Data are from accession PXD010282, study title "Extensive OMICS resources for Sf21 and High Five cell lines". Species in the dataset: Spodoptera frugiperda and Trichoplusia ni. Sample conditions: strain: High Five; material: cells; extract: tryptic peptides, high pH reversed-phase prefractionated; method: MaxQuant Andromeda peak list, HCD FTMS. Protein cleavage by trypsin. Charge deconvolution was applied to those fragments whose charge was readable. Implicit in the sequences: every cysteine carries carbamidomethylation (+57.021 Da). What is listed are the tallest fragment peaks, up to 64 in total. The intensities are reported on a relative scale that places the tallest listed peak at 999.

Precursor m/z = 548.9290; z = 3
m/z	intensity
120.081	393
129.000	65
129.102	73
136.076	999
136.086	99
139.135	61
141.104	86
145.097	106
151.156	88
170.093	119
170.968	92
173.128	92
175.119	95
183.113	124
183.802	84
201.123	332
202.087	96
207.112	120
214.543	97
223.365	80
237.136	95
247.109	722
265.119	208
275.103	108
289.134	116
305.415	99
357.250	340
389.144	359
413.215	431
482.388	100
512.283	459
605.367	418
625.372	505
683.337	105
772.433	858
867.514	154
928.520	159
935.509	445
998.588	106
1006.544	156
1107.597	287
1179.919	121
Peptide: EYNMTAYFLVHEK
Conf.: 99%
Elemental formula: C76H109N17O22S
Calculated monoisotopic mass: 1643.7654 Da
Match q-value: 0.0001
Observed mass: 1643.765 Da
Fragment ions: [(413.22, "y_3"), (207.11, "y_3^2"), (512.28, "y_4"), (625.37, "y_5"), (772.43, "y_6"), (935.51, "y_7"), (1006.54, "y_8"), (1107.60, "y_9"), (129.10, "y_1-18"), (275.10, "b_2-18"), (389.14, "b_3-18"), (265.12, "a_2"), (237.14, "internal VH"), (120.08, "imm. F"), (136.08, "imm. Y")]